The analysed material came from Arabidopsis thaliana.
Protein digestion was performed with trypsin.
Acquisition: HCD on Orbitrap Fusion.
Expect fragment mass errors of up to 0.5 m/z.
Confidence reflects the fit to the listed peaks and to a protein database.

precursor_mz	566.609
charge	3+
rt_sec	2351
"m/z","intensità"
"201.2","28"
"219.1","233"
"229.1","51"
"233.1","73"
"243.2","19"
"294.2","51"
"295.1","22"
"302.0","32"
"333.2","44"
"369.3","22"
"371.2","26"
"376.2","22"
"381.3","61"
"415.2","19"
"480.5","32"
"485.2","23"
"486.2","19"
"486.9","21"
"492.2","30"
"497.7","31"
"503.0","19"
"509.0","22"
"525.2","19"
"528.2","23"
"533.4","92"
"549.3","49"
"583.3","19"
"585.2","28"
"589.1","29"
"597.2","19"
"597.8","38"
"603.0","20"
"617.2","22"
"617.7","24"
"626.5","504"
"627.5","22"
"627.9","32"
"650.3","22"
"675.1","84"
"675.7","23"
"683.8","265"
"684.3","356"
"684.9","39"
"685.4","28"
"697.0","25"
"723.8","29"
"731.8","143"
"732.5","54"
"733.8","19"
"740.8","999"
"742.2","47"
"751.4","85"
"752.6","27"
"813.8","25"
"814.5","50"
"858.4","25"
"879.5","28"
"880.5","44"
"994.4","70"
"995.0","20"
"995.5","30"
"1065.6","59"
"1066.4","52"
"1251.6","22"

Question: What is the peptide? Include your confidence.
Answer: AFLDGEADKNQQSFK (99%)

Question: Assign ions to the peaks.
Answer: 201.2 [b2-H2O] | 219.1 [b2] | 294.2 [y2] | 376.2 [y6^2] | 381.3 [y3] | 492.2 [y4-NH3] | 533.4 [y9^2] | 597.8 [y10^2] | 626.5 [y11^2] | 675.1 [y12-H2O^2] | 683.8 [y12^2] | 731.8 [y13-NH3^2 or y13-H2O^2] | 740.8 [y13^2] | 751.4 [y6] | 752.6 [y6 M+1] | 879.5 [y7] | 994.4 [y8] | 1065.6 [y9] | 1251.6 [y11]

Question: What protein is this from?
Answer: Indole-3-acetic acid-amido synthetase GH3.17 (GH3.17, Q9FZ87), residues 47 to 61.